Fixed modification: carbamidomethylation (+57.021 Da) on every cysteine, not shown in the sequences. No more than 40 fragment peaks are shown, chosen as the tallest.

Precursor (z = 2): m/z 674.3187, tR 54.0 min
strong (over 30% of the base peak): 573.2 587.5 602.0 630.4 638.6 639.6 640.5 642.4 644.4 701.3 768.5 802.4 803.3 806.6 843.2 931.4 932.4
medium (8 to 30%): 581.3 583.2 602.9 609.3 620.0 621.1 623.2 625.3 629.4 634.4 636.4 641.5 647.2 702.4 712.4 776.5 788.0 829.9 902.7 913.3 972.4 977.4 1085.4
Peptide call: ADMVETQQLM[Oxidation]R[Label:13C(6)15N(4)]
P(correct): 99%
Competing matches: none found
Modified residues: oxidation on M10 and a heavy SILAC label on R11
Matched intensity: 30%
Source protein: EH domain-containing protein 2 (EHD2, Q9NZN4)
Protein's organism: Homo sapiens
Measured neutral mass: 1346.623 Da
Residues whose order the peaks leave open: A1-D2, M3-V4, Q8-R11
Assignments: 573.2 y(4); 701.3 y(5); 802.4 y(6); 931.4 y(7); 581.3 y(9) 2+; 647.2 b(6); 913.3 y(7)-H2O; 803.3 y(6) M+1; 932.4 y(7) M+1

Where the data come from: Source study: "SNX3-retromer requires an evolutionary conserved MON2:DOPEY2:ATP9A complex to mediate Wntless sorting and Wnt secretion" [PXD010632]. Sample organism: Homo sapiens. Sample details: strain: RPE-1; material: cell lysate; extract: GFP nanotrap immunoprecipitation; silac channels: GFP (light), GFP-SNX3 (medium), GFP-SNX12 (heavy). The proteins were cleaved with trypsin. The spectra come from LTQ Orbitrap Velos, and fragmentation was by CID. Fragment tolerance: 0.5 m/z.